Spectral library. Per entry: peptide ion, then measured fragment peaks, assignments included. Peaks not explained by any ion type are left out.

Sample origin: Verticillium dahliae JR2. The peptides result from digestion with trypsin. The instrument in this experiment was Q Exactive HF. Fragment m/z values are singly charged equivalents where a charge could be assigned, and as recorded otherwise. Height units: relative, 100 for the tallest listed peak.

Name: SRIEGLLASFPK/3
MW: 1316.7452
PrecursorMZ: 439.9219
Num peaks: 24
120.081 19 imm F
129.103 39 y1-18
130.086 9 y1-17
131.081 2 internal-AS-28
147.113 18 y1
157.134 9 internal-LA-28
159.077 3 internal-AS
185.129 6 internal-LA
226.155 14 y2-18
227.114 8 b2-17
244.142 6 b2
244.166 100 y2
391.235 16 y3
478.267 28 y4
486.269 12 b4
515.292 6 a5
531.293 3 y5-18
543.290 94 b5
549.305 74 y5
628.378 65 a6
656.375 92 b6
662.387 17 y6
741.459 8 a7
769.457 14 b7
Confidence: 0.99

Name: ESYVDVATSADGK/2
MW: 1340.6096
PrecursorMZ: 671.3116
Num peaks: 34
102.055 3 a1
129.103 12 y1-18
136.076 100 imm Y
147.113 8 y1
186.124 2 y2-18
187.107 9 y2-17
189.087 9 a2
199.072 14 b2-18
204.135 21 y2
215.103 7 internal-VD
217.082 12 b2
223.108 3 internal-SY-28
235.145 13 internal-YV-28
251.103 6 internal-SY
263.139 6 internal-YV
286.140 3 internal-DVA
319.162 12 y3
362.135 28 b3-18
375.149 3 internal-TSAD
378.166 12 internal-YVD
380.144 17 b3
387.187 3 internal-DVAT
390.200 11 y4
461.202 15 b4-18
477.232 24 y5
576.226 12 b5-18
578.277 34 y6
631.310 5 y7-18
649.317 63 y7
748.385 36 y8
845.400 6 y9-18
863.412 97 y9
962.478 38 y10
1125.536 8 y11
Confidence: 0.99